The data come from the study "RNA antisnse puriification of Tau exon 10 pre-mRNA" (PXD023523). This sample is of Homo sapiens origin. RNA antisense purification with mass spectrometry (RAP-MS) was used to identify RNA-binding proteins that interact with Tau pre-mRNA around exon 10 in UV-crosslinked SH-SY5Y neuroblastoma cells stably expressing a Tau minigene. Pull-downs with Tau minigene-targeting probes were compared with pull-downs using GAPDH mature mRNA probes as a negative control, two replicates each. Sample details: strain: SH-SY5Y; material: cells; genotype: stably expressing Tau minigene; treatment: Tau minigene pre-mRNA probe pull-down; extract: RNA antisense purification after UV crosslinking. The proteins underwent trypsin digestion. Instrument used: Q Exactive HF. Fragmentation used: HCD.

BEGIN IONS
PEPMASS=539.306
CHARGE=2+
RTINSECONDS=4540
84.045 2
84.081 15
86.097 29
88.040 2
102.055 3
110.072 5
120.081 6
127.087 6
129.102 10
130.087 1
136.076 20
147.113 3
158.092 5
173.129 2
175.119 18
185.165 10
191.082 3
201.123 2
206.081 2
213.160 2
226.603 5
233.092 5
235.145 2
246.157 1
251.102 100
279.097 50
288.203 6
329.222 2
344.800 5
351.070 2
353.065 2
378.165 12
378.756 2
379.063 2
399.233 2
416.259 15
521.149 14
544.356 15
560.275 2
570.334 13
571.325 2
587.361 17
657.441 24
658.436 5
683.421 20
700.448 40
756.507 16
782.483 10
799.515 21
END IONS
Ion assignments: [(175.119, "y1"), (288.203, "y2"), (416.259, "y3"), (587.361, "y4"), (700.448, "y5"), (799.515, "y6"), (279.097, "b2"), (378.165, "b3"), (158.092, "y1-NH3"), (399.233, "y3-NH3"), (570.334, "y4-NH3"), (683.421, "y5-NH3"), (782.483, "y6-NH3"), (88.040, "a1"), (251.102, "a2"), (185.165, "VL-CO internal"), (213.160, "VL internal"), (84.045, "imm Q-NH3"), (86.097, "imm L/I"), (136.076, "imm Y")]
Top hit: DYVLK(carb)QIR
P(correct): 90%
PTMs: carbamylation on K5
Formula: C48H80N14O14
Monoisotopic mass: 1076.5978 Da
Explained intensity: 71%
Protein: Acetyl-CoA carboxylase 1 (ACACA, Q13085)
Neutral mass: 1076.597 Da